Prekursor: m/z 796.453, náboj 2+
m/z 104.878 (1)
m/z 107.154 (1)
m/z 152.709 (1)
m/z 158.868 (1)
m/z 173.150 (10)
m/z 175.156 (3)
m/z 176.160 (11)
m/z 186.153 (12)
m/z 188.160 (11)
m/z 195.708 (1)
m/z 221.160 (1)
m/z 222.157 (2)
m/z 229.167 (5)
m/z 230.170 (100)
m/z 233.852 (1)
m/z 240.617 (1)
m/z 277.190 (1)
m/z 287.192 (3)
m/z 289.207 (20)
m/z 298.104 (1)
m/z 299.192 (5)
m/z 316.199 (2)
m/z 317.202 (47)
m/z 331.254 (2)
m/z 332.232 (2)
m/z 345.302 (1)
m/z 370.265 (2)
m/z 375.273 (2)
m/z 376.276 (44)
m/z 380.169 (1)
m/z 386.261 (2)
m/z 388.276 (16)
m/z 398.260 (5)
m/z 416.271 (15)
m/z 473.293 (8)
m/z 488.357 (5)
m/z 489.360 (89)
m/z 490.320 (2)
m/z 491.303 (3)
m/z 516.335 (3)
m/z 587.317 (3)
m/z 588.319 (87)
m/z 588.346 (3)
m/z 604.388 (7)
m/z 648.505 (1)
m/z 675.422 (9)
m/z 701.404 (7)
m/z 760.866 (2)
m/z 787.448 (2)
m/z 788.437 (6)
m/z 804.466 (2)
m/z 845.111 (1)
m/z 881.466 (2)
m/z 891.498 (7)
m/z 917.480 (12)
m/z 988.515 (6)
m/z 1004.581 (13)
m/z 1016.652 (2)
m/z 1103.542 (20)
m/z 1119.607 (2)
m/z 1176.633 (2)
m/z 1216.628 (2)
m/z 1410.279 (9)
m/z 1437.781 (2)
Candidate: [TMT6plex]-SVGDLSEADLK[TMT6plex] [very high, 99%]
PTMs: a TMT 6/10/11-plex tag on the N-terminus and a TMT 6/10/11-plex tag on K11; Theoretical neutral mass: 1590.8870 Da; Neutral mass: 1590.891 Da; Stretches of unproven order: none
Interpreted peaks: intact tag 230.170 | y2 489.360 | b4 588.319 | b1 317.202 | y1 376.276 | b9 1103.542 | a1 289.207 | a2 388.276 | b2 416.271 | y7 1004.581 | b7 917.480 | y4 675.422 | b3 473.293 | y6 891.498 | y3 604.388 | b5 701.404 | b6 788.437 | b8 988.515 | b2-H2O 398.260 | y5 804.466 | y9 1176.633 | b10 1216.628 | parent-H2O(2+) 787.448 | y8 1119.607

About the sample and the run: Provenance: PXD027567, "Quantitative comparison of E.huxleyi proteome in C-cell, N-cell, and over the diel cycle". Source organism: Emiliania huxleyi. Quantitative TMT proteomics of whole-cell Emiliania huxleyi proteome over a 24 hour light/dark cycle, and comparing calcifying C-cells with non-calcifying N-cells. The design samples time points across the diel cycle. Cleavage enzyme: trypsin. Fragmentation by HCD; spectra measured on Q Exactive HF.